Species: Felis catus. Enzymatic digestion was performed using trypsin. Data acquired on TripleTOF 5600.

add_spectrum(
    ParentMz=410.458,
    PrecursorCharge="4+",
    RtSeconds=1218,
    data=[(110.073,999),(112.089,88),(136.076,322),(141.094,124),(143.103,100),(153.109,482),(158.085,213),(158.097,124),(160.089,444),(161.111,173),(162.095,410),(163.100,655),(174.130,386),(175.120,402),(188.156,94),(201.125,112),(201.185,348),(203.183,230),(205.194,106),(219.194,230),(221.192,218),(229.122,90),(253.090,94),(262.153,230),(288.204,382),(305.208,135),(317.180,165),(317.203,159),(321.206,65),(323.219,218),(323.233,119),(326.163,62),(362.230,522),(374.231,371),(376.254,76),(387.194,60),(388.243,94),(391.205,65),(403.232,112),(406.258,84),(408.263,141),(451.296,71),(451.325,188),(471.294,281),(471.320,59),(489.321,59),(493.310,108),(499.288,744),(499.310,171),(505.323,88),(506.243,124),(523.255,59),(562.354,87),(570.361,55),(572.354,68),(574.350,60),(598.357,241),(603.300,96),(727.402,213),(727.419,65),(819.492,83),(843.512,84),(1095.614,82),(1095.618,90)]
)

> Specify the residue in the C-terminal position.
R, that is, arginine.

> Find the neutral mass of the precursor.
The expression (m/z − 1.00728) × 4 evaluates to 1637.803 Da.

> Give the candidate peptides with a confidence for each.
(+304.21)-GHVEYEPNFSR (prob. 0.99)

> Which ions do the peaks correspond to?
immonium H 110.073; immonium Y 136.076; y1 175.120; y2 262.153; intact tag 305.208; b1 362.230; y3-18 391.205; a2 471.294; b2 499.288; y4-17 506.243; y4 523.255; a3 570.361; b3 598.357; y5-17 603.300; b4 727.402

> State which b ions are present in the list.
b1, b2, b3 and b4.